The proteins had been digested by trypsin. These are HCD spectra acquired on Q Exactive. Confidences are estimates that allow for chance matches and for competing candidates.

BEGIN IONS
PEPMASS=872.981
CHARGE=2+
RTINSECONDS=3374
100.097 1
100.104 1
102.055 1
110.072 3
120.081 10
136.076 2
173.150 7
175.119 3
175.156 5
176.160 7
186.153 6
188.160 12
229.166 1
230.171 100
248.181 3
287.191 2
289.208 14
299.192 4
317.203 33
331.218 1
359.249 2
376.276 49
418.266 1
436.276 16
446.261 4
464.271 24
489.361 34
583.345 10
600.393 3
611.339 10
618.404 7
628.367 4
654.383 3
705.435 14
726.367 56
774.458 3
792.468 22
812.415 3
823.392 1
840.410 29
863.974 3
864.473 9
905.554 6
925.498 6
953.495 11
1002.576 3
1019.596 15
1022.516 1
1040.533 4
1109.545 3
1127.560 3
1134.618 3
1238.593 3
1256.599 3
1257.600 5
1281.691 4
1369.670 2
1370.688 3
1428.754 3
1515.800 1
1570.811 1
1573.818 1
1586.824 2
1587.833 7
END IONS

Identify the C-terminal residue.
It is lysine (K).

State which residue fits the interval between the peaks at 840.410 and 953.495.
Taking the difference yields 113.085, in agreement with leucine or isoleucine (L/I), residue mass 113.084.

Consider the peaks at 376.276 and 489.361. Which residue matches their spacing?
The gap amounts to 113.085; the matching residue is leucine or isoleucine (L/I) at residue mass 113.084.

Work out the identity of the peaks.
376.276 (y1 +K(tmt)), 489.361 (y2 +L), 618.404 (y3 +E), 705.435 (y4 +S), 792.468 (y5 +S), 905.554 (y6 +I), 1019.596 (y7 +N), 1134.618 (y8 +D), 1281.691 (y9 +F), 1428.754 (y10 +F), 317.203 (b1 +(tmt)-S), 464.271 (b2 +F), 611.339 (b3 +F), 726.367 (b4 +D), 840.410 (b5 +N), 953.495 (b6 +I), 1040.533 (b7 +S), 1127.560 (b8 +S), 1256.599 (b9 +E), 359.249 (y1-NH3), 600.393 (y3-H2O), 774.458 (y5-H2O), 1002.576 (y7-NH3), 446.261 (b2-H2O), 1022.516 (b7-H2O), 1109.545 (b8-H2O), 1238.593 (b9-H2O), 289.208 (a1), 436.276 (a2), 583.345 (a3), 812.415 (a5), 925.498 (a6), 863.974 (prec-H2O++), 864.473 (prec-NH3++), 102.055 (immonium E), 120.081 (immonium F), 230.171 (whole tag), 1257.600 (b9 iso1)

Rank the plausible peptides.
(tmt)-SFFDNISSELK(tmt)
Confidence: 99%

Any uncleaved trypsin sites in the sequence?
It has none.

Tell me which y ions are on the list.
y1, y2, y3, y4, y5, y6, y7, y8, y9 and y10.